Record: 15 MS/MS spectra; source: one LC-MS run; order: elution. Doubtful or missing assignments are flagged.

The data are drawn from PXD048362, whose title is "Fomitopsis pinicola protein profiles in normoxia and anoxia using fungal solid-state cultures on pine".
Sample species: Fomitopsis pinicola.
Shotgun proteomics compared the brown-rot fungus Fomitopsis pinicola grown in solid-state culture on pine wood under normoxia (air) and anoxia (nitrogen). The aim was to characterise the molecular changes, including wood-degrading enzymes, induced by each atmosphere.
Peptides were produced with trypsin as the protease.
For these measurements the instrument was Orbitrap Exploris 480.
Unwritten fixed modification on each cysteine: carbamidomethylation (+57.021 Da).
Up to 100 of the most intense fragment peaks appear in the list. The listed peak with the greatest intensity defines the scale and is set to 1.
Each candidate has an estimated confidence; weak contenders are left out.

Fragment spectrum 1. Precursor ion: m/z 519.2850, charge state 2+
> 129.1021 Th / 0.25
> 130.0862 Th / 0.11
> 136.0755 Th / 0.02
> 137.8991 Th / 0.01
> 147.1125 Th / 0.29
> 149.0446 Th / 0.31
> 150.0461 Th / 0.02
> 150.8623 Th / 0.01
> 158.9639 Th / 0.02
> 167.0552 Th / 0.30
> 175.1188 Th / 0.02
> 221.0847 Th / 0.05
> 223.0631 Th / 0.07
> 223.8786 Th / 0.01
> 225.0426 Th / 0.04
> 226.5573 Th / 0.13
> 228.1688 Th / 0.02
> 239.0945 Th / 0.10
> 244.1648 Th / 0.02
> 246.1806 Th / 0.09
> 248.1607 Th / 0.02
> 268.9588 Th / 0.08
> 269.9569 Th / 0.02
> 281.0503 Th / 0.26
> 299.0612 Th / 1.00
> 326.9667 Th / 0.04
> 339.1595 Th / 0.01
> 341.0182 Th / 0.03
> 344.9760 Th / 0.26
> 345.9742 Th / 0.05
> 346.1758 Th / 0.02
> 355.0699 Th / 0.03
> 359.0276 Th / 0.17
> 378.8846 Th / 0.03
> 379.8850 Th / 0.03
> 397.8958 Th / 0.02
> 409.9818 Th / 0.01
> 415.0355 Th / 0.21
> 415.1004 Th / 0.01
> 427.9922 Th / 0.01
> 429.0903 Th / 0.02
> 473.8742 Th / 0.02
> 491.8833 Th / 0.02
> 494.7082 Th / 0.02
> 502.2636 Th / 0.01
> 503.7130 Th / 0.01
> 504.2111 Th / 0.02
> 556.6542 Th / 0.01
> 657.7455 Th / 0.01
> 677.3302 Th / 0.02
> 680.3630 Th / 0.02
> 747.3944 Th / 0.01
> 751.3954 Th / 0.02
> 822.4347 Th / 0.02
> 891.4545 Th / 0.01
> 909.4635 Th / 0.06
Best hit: KSAAGFDLTK
Confidence: 90%
Fragment matches: y1-H2O at 129.1021, y1-NH3 at 130.0862, y1 at 147.1125, y2 at 248.1607, b7²⁺ at 339.1595, b7 at 677.3302, y6 at 680.3630, y7 at 751.3954, y8 at 822.4347, b9 at 891.4545, y9 at 909.4635

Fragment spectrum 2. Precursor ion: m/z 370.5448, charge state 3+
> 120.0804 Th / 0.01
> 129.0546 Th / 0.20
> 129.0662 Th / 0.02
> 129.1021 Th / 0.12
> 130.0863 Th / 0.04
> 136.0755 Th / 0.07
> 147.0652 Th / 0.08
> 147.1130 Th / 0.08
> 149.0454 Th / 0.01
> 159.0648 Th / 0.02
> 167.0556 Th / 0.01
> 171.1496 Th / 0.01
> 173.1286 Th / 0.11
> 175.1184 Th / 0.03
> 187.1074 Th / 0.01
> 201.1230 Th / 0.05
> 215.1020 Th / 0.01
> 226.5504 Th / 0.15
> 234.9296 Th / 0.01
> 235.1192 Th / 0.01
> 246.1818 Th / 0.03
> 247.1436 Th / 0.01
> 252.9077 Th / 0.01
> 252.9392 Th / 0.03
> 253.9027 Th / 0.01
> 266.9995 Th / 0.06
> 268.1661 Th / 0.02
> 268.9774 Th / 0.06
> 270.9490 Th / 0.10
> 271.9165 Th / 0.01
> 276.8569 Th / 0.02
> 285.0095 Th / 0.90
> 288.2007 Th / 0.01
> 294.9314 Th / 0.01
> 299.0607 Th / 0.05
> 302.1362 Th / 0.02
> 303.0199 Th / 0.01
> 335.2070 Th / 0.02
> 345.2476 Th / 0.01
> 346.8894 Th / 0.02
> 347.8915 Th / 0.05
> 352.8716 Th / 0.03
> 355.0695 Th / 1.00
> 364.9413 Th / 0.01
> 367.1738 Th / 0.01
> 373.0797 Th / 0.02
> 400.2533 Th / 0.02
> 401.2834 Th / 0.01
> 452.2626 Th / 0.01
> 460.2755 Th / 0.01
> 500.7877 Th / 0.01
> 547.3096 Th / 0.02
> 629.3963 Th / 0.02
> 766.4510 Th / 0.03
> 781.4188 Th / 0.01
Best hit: SLKAYSDVVK
Confidence: 90%
Fragment matches: y1-H2O at 129.1021, y1-NH3 at 130.0863, imm(Y) at 136.0755, y1 at 147.1130, y3²⁺ at 173.1286, b2 at 201.1230, y2 at 246.1818, y3 at 345.2476, b4 at 400.2533, y4 at 460.2755, y5 at 547.3096, y7 at 781.4188

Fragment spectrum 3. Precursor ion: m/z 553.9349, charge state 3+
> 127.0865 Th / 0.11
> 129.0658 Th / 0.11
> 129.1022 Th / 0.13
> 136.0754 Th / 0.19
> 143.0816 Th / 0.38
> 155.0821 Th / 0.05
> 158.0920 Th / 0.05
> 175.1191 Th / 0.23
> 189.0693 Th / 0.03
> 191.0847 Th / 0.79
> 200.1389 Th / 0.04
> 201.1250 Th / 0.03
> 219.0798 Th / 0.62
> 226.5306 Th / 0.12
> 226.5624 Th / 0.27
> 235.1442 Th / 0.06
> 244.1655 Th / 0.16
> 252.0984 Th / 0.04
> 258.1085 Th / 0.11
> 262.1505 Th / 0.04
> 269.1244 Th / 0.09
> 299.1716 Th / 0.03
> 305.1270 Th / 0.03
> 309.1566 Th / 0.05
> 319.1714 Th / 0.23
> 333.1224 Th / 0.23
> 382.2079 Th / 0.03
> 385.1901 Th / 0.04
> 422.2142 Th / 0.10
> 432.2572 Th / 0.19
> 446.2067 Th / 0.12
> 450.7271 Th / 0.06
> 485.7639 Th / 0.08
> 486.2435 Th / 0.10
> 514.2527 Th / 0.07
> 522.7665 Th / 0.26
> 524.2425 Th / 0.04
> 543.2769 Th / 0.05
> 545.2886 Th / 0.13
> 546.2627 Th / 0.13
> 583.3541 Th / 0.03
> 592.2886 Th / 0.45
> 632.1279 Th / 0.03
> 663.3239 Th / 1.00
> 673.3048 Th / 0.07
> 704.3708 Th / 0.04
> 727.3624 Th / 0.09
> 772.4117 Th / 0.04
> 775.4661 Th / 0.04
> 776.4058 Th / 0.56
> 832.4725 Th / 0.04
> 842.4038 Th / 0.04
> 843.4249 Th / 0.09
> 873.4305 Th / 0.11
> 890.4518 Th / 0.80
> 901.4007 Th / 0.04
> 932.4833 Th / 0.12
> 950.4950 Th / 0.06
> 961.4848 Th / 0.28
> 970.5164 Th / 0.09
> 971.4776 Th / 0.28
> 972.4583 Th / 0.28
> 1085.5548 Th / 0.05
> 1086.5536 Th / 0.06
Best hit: SMGAEVDPTDDKAVPK
Confidence: 90%
Fragment matches: y1-H2O at 129.1022, a2 at 191.0847, b2 at 219.0798, y2 at 244.1655, y9²⁺ at 485.7639, y10²⁺ at 543.2769, y9 at 970.5164, y10 at 1085.5548, y10 M+1 at 1086.5536
Probably mixed in: M(ox)ANLACIGSR (2+, m/z 554.77): y1 at 175.1191, y2 at 262.1505, y3 at 319.1714, b3 at 333.1224, y4 at 432.2572, b4 at 446.2067, y5 at 592.2886, y6 at 663.3239, y7 at 776.4058, y8 at 890.4518, y9 at 961.4848

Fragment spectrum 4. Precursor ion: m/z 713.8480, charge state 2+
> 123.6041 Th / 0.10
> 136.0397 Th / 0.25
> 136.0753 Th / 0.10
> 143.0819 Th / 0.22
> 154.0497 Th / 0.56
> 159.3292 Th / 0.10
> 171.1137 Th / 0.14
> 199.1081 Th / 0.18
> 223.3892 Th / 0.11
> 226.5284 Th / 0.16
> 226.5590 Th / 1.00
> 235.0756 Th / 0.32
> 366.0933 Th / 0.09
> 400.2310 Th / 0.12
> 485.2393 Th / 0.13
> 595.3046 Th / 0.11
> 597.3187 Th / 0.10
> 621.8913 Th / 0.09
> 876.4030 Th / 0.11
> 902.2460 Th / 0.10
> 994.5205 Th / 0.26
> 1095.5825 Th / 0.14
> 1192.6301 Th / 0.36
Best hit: SM(ox)PTSAQIDYVAK
Confidence: 90%
Fragment matches: imm(Y) at 136.0753, b2 at 235.0756, int. PTSAQ at 485.2393, y5 at 595.3046, y9 at 994.5205, y10 at 1095.5825, y11 at 1192.6301

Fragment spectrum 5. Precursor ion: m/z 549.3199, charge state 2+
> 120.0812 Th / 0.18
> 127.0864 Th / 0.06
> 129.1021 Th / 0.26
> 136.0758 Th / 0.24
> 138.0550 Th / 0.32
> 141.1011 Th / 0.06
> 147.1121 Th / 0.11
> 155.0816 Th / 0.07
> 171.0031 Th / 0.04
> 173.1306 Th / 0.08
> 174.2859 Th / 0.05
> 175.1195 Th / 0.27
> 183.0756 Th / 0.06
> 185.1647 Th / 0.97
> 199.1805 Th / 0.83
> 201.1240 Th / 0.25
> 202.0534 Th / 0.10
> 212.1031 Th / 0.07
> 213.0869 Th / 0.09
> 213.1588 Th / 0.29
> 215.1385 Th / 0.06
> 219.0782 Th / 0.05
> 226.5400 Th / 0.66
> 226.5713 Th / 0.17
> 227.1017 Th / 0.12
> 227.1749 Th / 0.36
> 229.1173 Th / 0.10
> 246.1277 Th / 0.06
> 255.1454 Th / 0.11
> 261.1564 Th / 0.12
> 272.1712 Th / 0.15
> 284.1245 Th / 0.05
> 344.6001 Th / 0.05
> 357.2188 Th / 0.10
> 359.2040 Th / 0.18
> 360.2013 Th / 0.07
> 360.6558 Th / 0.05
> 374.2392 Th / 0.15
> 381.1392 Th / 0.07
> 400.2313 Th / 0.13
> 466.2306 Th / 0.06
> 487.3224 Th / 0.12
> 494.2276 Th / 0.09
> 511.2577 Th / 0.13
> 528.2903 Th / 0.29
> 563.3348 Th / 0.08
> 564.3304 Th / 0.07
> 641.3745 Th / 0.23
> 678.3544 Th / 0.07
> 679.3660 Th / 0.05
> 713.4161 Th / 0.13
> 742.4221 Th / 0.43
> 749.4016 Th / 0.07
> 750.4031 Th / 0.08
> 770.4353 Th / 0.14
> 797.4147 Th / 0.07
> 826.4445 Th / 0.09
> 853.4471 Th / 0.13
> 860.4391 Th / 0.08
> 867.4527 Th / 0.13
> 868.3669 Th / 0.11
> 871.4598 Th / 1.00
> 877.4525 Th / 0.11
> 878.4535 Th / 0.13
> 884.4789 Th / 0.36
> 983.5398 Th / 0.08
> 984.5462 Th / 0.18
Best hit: LLETLQQPR
Confidence: 99%
Fragment matches: y1 at 175.1195, a2 at 199.1805, b2 at 227.1749, y2-NH3 at 255.1454, y2 at 272.1712, y3 at 400.2313, y4 at 528.2903, y5 at 641.3745, y6 at 742.4221, y7-H2O at 853.4471, y7 at 871.4598, y8 at 984.5462

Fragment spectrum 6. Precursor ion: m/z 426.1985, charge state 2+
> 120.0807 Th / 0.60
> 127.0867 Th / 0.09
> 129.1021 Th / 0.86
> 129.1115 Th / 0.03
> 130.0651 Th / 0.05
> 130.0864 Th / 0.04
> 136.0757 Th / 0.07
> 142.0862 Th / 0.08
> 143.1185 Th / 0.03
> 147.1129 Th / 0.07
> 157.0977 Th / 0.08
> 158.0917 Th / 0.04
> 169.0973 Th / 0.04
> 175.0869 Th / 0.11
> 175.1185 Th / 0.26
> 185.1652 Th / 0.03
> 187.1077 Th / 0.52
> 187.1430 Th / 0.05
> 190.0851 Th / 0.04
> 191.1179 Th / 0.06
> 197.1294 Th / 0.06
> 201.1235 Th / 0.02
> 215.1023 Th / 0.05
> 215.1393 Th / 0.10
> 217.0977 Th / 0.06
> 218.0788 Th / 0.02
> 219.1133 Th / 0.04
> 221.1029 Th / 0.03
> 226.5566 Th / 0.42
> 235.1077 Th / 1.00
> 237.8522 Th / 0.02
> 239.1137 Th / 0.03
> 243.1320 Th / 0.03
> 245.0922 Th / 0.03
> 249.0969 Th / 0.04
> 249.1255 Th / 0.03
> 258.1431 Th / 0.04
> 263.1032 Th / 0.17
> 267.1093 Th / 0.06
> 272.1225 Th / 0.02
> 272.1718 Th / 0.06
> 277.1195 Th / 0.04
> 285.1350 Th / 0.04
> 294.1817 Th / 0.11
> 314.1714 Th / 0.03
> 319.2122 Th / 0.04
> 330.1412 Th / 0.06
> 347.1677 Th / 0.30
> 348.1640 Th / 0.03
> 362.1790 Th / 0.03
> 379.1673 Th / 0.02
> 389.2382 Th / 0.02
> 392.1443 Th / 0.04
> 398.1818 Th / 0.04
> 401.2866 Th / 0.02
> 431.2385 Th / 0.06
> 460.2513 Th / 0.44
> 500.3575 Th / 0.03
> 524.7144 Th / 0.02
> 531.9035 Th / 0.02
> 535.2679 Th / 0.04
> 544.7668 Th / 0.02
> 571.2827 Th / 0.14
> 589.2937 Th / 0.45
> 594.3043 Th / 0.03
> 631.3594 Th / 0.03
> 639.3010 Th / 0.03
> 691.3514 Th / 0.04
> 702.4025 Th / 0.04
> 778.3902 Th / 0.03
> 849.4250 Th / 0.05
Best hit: DFELGDR
Confidence: 90%
Fragment matches: imm(F) at 120.0807, y1-NH3 at 158.0917, y1 at 175.1185, int. EL-CO at 215.1393, a2 at 235.1077, int. EL at 243.1320, b2-H2O at 245.0922, int. FE-CO at 249.1255, b2 at 263.1032, int. FE at 277.1195, y3-NH3 at 330.1412, y3 at 347.1677, b3 at 392.1443, y4 at 460.2513, y5-H2O at 571.2827, y5 at 589.2937

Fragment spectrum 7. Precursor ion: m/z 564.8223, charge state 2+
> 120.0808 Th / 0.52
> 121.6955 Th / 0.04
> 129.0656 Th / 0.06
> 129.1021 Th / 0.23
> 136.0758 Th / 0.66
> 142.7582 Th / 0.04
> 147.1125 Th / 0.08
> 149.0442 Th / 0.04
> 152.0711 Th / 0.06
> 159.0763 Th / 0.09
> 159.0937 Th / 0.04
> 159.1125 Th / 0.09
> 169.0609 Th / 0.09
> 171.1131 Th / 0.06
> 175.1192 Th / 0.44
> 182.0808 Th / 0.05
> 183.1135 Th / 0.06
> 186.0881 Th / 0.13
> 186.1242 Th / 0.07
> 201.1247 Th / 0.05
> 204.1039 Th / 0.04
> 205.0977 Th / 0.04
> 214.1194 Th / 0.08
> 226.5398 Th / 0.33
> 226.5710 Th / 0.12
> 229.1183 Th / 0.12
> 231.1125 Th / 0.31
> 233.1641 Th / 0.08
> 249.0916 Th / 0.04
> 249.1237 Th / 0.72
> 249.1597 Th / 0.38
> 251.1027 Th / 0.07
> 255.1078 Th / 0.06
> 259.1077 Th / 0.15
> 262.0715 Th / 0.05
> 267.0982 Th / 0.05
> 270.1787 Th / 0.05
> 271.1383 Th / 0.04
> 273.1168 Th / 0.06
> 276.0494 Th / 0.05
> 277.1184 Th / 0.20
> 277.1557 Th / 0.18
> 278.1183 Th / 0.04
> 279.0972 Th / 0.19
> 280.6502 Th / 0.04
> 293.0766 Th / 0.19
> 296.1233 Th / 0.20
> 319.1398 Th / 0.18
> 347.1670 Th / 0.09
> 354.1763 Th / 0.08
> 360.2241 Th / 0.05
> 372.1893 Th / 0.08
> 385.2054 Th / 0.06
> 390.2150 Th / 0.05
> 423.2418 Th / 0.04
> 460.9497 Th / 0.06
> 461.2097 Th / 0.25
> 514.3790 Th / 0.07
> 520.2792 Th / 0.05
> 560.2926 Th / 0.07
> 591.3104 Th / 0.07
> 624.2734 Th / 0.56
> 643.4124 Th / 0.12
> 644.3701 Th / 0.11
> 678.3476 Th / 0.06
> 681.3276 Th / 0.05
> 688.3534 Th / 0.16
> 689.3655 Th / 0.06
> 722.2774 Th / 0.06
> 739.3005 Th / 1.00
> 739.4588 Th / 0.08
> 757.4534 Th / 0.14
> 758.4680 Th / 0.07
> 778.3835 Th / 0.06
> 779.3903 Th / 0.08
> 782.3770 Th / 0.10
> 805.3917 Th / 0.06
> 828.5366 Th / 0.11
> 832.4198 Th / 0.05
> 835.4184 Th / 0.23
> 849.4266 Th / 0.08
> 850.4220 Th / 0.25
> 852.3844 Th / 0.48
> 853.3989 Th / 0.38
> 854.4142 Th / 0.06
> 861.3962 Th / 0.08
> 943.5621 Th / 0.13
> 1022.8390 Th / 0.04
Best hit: GQSVLATPSIR
Confidence: 90%
Fragment matches: b2-NH3 at 169.0609, y1 at 175.1192, b2 at 186.0881, b3-H2O at 255.1078, b3 at 273.1168, b4-H2O at 354.1763, b4 at 372.1893, y6 at 644.3701, y7-H2O at 739.4588, y7 at 757.4534, y9 at 943.5621
Probably mixed in: EFIDYNGDR (2+, m/z 564.75): b2 at 277.1184, y3 at 347.1670, y4 at 461.2097, y5 at 624.2734, y6 at 739.3005, y7 at 852.3844

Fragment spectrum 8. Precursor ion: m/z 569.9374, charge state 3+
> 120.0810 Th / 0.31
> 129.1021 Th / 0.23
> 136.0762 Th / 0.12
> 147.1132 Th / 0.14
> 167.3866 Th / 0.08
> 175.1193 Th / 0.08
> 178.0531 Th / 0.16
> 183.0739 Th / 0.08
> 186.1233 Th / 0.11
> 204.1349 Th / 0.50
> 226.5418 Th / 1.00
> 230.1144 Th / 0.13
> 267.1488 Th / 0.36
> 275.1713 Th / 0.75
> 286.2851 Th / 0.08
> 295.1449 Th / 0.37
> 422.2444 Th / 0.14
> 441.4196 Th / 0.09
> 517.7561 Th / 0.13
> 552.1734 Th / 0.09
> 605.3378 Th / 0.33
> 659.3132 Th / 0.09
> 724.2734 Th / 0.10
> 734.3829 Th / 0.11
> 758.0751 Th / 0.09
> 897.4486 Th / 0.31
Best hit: TQSDLEHYEPIYGR
Confidence: 90%
Fragment matches: imm(Y) at 136.0762, y1 at 175.1193, b2 at 230.1144, y8²⁺ at 517.7561, y5 at 605.3378, y6 at 734.3829, y7 at 897.4486

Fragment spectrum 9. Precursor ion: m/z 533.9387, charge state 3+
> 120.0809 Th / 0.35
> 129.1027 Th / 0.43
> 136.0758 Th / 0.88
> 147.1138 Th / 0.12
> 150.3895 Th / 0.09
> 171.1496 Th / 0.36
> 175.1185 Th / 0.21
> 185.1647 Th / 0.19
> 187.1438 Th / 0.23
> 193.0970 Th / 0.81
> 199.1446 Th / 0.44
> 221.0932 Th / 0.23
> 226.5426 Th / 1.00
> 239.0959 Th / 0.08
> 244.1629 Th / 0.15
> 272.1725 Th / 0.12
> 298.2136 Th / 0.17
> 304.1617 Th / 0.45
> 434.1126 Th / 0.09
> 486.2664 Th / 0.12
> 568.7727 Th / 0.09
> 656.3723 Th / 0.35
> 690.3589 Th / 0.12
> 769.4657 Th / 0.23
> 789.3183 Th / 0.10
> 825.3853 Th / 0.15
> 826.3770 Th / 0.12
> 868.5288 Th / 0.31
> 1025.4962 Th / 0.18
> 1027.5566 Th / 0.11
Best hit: GYLLQTVKDYDER
Confidence: 90%
Fragment matches: imm(Y) at 136.0758, y1 at 175.1185, a2 at 193.0970, b2 at 221.0932, y2 at 304.1617, y9-NH3²⁺ at 568.7727, y11²⁺ at 690.3589, y6 at 825.3853, y8 at 1025.4962
Probably mixed in: VVVLGLGANPK (2+, m/z 533.83): y1 at 147.1138, b2 at 199.1446, b3 at 298.2136, y5 at 486.2664, y7 at 656.3723, y9 at 868.5288

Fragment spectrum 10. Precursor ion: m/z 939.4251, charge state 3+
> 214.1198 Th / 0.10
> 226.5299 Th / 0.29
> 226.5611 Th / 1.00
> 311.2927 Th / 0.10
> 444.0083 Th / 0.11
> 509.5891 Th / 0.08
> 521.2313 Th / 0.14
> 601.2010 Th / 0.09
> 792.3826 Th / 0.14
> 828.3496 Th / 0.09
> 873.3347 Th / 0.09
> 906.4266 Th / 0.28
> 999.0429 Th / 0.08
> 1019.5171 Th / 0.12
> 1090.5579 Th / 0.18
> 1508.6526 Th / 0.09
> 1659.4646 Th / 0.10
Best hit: NVM(ox)DYGAKGDGVTDDTAAINSAISDGSR
Confidence: 90%
Fragment matches: b2 at 214.1198, y5 at 521.2313, y8 at 792.3826, b16²⁺ at 828.3496, y9 at 906.4266, y10 at 1019.5171, y11 at 1090.5579

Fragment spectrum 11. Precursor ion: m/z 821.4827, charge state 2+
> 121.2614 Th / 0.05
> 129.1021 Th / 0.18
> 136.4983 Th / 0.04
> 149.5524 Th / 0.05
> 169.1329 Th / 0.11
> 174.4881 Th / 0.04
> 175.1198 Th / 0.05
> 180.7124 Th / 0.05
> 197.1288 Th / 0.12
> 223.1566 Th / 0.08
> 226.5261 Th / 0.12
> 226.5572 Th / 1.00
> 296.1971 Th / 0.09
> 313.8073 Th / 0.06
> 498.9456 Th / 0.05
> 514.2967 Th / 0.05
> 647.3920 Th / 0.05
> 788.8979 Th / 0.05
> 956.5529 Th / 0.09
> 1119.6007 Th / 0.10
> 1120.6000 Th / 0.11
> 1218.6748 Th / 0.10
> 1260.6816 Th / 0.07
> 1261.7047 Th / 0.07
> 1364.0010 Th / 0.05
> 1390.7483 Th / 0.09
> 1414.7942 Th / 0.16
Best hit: VKPVVYTEVLPLER
Confidence: 90%
Fragment matches: y1 at 175.1198, y4 at 514.2967, y8 at 956.5529, y9 at 1119.6007, y9 M+1 at 1120.6000, y10 at 1218.6748, y12 at 1414.7942

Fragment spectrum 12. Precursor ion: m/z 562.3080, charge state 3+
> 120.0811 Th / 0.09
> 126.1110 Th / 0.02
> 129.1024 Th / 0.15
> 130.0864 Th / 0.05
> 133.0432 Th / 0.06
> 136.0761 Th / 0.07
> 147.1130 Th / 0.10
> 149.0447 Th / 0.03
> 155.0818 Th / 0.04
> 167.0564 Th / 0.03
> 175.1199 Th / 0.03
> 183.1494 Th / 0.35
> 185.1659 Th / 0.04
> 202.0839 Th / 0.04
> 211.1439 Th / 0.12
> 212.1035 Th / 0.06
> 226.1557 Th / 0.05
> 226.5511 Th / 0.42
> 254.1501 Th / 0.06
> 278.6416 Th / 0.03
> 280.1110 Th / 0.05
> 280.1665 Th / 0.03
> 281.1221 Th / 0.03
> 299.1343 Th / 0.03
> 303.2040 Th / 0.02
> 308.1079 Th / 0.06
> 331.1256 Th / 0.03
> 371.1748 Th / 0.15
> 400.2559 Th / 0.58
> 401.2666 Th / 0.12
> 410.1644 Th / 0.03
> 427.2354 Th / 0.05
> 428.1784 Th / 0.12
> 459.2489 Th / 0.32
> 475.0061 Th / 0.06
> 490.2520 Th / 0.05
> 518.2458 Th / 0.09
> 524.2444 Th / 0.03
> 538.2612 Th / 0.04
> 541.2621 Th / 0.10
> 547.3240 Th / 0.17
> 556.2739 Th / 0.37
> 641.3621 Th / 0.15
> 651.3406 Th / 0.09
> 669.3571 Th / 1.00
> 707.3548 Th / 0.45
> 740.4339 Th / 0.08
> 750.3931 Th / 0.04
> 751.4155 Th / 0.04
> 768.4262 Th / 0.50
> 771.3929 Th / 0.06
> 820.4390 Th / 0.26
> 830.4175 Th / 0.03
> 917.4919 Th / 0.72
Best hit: KPNSEIVPLCFPGVK
Confidence: 99%
Fragment matches: imm(F) at 120.0811, y1-H2O at 129.1024, y1-NH3 at 130.0864, imm(C(cam)) at 133.0432, y1 at 147.1130, int. PG at 155.0818, int. PL-CO at 183.1494, int. NS at 202.0839, int. PL at 211.1439, int. PN at 212.1035, b2 at 226.1557, int. PGV at 254.1501, b5²⁺ at 278.6416, int. CF-CO at 280.1110, int. PNS-H2O at 281.1221, int. PNS at 299.1343, y3 at 303.2040, int. CF at 308.1079, int. NSE at 331.1256, int. PLC at 371.1748, y4 at 400.2559, b4 at 427.2354, int. PNSE at 428.1784, y8²⁺ at 459.2489, int. PLCF at 518.2458, b5-H2O at 538.2612, int. PNSEI at 541.2621, y5 at 547.3240, b5 at 556.2739, a6 at 641.3621, b6-H2O at 651.3406, b6 at 669.3571, y6 at 707.3548, a7 at 740.4339, b7 at 768.4262, y7 at 820.4390, y8 at 917.4919

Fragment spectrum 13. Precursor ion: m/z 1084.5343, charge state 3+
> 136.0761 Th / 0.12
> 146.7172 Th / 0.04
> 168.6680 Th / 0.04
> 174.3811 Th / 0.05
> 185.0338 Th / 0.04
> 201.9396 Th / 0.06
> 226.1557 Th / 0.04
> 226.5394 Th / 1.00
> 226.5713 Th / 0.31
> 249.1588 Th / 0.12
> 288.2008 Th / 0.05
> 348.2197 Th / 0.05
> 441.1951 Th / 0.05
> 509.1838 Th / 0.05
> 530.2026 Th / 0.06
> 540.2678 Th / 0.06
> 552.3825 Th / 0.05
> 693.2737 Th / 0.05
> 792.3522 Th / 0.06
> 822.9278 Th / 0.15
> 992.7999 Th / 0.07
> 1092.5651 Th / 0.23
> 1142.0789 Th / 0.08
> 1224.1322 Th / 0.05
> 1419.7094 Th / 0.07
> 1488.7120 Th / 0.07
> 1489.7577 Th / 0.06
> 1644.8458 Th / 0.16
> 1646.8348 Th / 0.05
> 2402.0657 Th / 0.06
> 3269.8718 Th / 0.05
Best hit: YLPSTDEYVPVDEVPKGEETLDISGTELR
Confidence: 60%
Fragment matches: imm(Y) at 136.0761, a2 at 249.1588, y2 at 288.2008, int. PVDEV at 540.2678, int. PSTDEY at 693.2737, y15²⁺ at 822.9278, y20²⁺ at 1092.5651, y21²⁺ at 1142.0789, y13 at 1419.7094, y15 at 1644.8458

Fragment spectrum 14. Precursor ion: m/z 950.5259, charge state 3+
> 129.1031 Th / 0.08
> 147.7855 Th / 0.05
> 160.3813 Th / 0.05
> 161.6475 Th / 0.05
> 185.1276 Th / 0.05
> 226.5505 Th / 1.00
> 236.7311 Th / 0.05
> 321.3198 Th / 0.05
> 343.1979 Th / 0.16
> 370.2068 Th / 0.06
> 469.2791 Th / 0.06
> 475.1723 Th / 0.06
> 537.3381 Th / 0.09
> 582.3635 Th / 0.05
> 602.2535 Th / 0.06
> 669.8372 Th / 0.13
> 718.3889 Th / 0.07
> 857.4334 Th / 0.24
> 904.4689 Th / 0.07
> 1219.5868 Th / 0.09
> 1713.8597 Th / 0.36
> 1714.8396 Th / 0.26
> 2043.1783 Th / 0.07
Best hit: LAGQVLISALAVPVGLQGEESVAEEGKGK
Confidence: 90%
Fragment matches: y1-H2O at 129.1031, b2 at 185.1276, int. SALA at 343.1979, b4 at 370.2068, b5 at 469.2791, b6 at 582.3635, y17²⁺ at 857.4334, y9 at 904.4689, y12 at 1219.5868, y17 at 1713.8597

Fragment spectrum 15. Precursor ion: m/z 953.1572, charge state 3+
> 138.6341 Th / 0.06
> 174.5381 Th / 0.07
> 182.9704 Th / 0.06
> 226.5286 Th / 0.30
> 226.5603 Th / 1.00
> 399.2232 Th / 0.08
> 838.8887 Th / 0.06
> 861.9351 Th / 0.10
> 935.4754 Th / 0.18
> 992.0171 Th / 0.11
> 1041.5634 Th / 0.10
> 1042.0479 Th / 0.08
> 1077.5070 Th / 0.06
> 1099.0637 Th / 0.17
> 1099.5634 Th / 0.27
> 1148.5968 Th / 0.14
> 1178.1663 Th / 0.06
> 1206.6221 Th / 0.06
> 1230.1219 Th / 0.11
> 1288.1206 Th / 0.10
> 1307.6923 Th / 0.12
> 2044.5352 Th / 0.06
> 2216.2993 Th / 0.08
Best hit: LGLDYVDVLFAHRPDSSVPMEEIVR
Confidence: 90%
Fragment matches: b4 at 399.2232, y15²⁺ at 861.9351, y16²⁺ at 935.4754, y17²⁺ at 992.0171, y18²⁺ at 1041.5634, y19²⁺ at 1099.0637, y19²⁺ M+1 at 1099.5634, y20²⁺ at 1148.5968, b11 at 1206.6221, y21²⁺ at 1230.1219